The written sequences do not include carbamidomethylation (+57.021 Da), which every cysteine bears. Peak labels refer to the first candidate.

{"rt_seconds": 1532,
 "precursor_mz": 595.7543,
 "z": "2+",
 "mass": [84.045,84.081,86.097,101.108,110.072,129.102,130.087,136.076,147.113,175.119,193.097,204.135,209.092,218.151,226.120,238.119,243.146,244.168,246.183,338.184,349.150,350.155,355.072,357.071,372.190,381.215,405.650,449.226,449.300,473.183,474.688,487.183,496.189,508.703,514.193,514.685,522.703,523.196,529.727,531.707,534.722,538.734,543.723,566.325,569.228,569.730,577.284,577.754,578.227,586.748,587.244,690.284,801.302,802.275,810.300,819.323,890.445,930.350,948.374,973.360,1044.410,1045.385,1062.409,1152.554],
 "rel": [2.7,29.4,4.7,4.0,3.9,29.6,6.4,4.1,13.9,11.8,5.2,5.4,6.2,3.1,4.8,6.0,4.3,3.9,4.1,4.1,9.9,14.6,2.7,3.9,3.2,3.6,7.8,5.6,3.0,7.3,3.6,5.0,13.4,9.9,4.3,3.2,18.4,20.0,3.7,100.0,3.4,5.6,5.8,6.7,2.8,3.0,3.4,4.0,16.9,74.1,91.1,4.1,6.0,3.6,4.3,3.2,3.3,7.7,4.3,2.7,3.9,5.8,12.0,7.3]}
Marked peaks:
y1+ +K	147.113
y2+ +A	218.151
y3+ +Y	381.215
y7+	819.323
y8+ +E	948.374
y8++	474.688
y9++ +K	538.734
b2+ +NK	243.146
b3+ +E	372.190
b7+	810.300
b7++	405.650
b8+ +Y	973.360
b8++	487.183
b9+ +A	1044.410
b9++	522.703
y1-H2O+	129.102
y1-NH3+	130.087
y8-H2O+	930.350
y9-H2O++	529.727
b2-NH3+	226.120
b9-NH3++	514.193
parent-H2O++	586.748
parent-NH3++	587.244
imm. E-H2O	84.045
imm. K-NH3	84.081
imm. K	101.108
imm. Y	136.076
Candidate sequences:
1) NKEEAAEYAK and a calcium ion in place of two protons (+37.947 Da), position not fixed by the fragments - fairly high
From protein: Small ribosomal subunit protein eS6 (RPS6, P62753); Residues: 202-211; Neutral mass: 1189.494 Da

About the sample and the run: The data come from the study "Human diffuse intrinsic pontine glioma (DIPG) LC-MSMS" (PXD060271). Sample from Homo sapiens. Experimental condition: material: cells; extract: anti-Flag immunoprecipitation. The protein sample was treated with trypsin for digestion. Acquisition: HCD on Q Exactive HF.